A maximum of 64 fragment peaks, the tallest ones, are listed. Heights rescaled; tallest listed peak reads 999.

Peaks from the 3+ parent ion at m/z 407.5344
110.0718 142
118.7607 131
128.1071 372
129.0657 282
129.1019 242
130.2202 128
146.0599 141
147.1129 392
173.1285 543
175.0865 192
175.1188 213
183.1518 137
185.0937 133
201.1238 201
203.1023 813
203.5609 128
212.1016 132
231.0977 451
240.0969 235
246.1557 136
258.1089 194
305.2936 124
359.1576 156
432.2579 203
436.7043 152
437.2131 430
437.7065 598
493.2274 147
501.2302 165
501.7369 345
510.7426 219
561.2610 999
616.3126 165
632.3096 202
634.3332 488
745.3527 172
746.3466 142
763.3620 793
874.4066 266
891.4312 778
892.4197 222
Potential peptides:
1. VTEQEW(ox)REK (90%)
Formula: C52H81N15O19
Share of listed intensity explained: 65%
Bonds covered: 6 of 8
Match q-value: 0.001
Observed mass: 1219.581 Da
Labelled peaks: y1 147.1129, y3 432.2579, y4 634.3332, y6 891.4312, y7 2+ 510.7426, y8 2+ 561.2610, b2 201.1238, y1-H2O 129.1019, y4-H2O 616.3126, y5-NH3 746.3466, y6-NH3 874.4066, y6-H2O 2+ 437.2131, y6-NH3 2+ 437.7065, y7-H2O 2+ 501.7369, a2 173.1285, internal TE-CO 203.1023, internal TE 231.0977, internal EQ-H2O 240.0969, internal EQ 258.1089, internal TEQ 359.1576

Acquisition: The study covers Homo sapiens and Mus musculus. Recorded for this sample: strain: C57BL/6; material: cerebellum; genotype: wild type; extract: whole tissue lysate (8 M urea); method: Orbitrap Exploris 480. Protease used: trypsin. Ion dissociation was performed by HCD.